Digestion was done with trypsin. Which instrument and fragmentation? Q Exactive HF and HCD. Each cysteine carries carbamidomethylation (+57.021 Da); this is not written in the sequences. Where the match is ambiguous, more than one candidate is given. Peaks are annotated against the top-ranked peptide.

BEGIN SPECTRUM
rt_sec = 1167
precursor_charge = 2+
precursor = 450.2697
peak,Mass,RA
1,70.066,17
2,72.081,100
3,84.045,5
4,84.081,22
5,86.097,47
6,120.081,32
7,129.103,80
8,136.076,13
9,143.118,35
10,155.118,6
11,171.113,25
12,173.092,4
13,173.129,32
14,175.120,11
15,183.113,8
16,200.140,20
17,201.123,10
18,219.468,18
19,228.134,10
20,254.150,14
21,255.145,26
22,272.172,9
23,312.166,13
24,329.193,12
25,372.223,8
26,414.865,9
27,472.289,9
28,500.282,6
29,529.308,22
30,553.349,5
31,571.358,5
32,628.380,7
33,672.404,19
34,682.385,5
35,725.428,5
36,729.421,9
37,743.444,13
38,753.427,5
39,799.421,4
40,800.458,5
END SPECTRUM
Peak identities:
- 175.12: y1
- 472.29: y4
- 672.40: y6
- 729.42: y7
- 171.11: b2
- 228.13: b3
- 725.43: b8
- 143.12: a2
- 200.14: a3
- 70.07: P immonium
- 86.10: L/I immonium
Sequence: LGGLSSPLR, probability 90%
Modified residues: none; Molecular formula: C39H70N12O12; Monoisotopic mass: 898.5236 Da; Error: +1.4 ppm; Matched intensity: 29%